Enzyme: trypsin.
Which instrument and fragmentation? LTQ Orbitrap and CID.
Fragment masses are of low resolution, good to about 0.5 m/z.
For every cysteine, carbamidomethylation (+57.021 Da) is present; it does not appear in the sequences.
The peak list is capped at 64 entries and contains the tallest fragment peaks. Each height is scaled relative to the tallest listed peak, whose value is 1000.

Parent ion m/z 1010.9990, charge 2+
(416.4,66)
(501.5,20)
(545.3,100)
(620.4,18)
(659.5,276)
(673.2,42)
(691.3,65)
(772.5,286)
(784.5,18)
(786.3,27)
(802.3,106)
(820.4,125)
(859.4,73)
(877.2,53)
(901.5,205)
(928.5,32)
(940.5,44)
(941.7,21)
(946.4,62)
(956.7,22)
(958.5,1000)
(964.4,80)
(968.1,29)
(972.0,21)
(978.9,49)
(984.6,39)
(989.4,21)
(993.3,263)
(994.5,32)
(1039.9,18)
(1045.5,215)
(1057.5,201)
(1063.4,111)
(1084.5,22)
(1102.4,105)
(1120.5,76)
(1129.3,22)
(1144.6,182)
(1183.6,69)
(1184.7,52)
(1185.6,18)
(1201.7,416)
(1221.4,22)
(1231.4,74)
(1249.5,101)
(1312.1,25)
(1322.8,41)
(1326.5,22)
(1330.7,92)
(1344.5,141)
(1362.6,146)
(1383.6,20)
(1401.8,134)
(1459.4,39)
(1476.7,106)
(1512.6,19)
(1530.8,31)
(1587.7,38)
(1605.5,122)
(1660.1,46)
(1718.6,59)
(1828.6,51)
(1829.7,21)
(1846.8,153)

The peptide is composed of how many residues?
18 residues long.

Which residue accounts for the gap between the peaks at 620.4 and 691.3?
Spacing 70.9 -> alanine (A), residue mass 71.0.

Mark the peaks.
416.4 -> y3, 545.3 -> y4, 659.5 -> y5, 772.5 -> y6, 901.5 -> y7, 958.5 -> y8, 1057.5 -> y9, 1144.6 -> y10, 1201.7 -> y11, 1330.7 -> y12, 1401.8 -> y13, 1530.8 -> y14, 620.4 -> b5, 691.3 -> b6, 820.4 -> b7, 964.4 -> b9, 1063.4 -> b10, 1120.5 -> b11, 1249.5 -> b12, 1362.6 -> b13, 1476.7 -> b14, 1846.8 -> b17, 940.5 -> y8-H2O, 1183.6 -> y11-H2O, 1383.6 -> y13-H2O, 673.2 -> b6-H2O, 802.3 -> b7-H2O, 859.4 -> b8-H2O, 946.4 -> b9-H2O, 1045.5 -> b10-H2O, 1102.4 -> b11-H2O, 1231.4 -> b12-H2O, 1587.7 -> b15-H2O

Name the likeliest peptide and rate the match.
TFIEEAEGSVGELNELQR
Assignment confidence: high

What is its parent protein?
carboxypeptidase Taq (Tb11.02.0100, Q386R0), residues 62 to 79.

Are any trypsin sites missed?
It has none.

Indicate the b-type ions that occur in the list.
b5, b6, b7, b9, b10, b11, b12, b13, b14 and b17.